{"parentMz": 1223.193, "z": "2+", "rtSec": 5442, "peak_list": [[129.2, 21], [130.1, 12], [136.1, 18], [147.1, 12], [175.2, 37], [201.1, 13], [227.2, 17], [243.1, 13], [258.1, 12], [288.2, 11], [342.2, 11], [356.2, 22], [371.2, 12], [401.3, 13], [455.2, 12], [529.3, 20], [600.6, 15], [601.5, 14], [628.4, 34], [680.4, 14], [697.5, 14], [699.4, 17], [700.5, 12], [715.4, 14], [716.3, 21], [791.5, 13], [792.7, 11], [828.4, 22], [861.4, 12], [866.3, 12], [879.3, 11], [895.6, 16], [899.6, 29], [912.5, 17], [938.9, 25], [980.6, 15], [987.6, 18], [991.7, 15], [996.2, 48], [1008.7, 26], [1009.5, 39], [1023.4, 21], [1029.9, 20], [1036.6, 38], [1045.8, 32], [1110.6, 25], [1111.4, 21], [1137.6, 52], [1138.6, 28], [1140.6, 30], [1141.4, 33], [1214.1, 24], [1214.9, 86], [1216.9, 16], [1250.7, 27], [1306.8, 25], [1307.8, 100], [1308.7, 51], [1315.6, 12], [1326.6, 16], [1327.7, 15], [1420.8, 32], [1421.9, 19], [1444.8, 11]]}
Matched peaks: 175.2 -> y1, 288.2 -> y2, 401.3 -> y3, 529.3 -> y4, 628.4 -> y5, 699.4 -> y6, 828.4 -> y7, 899.6 -> y8, 1036.6 -> y9, 1137.6 -> y10, 1250.7 -> y11, 1307.8 -> y12, 1420.8 -> y13, 996.2 -> y18++, 1045.8 -> y19++, 227.2 -> b2, 356.2 -> b3, 455.2 -> b4, 697.5 -> b6, 912.5 -> b8, 1138.6 -> b10, 680.4 -> b6-NH3, 1008.7 -> b9-NH3, 1110.6 -> a10, 1214.1 -> parent-H2O++, 1421.9 -> y13 M+1
ID: LLEVNQQSLLGLTHAEAVQLLR [0.99]
PTMs: none | Elemental formula: C108H185N31O33 | Bonds covered: 18 of 21 | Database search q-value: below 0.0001 | Taxon: Mus musculus | Neutral mass: 2444.371 Da

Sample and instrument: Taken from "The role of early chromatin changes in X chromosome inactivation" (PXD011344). The sample under study is from Mus musculus. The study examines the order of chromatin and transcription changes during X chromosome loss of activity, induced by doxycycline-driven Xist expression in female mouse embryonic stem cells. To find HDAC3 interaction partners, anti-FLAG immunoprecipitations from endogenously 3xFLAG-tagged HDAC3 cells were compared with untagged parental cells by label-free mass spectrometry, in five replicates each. Conditions of this sample: strain: TX1072 female embryonic stem cell line or derived clone; material: embryonic stem cell nuclear extract; extract: anti-FLAG immunoprecipitation, on-bead digest. The enzyme used for digestion was trypsin. The instrument in this experiment was Orbitrap Fusion; ions were fragmented by HCD. MS2 resolution: low (0.5 m/z tolerance).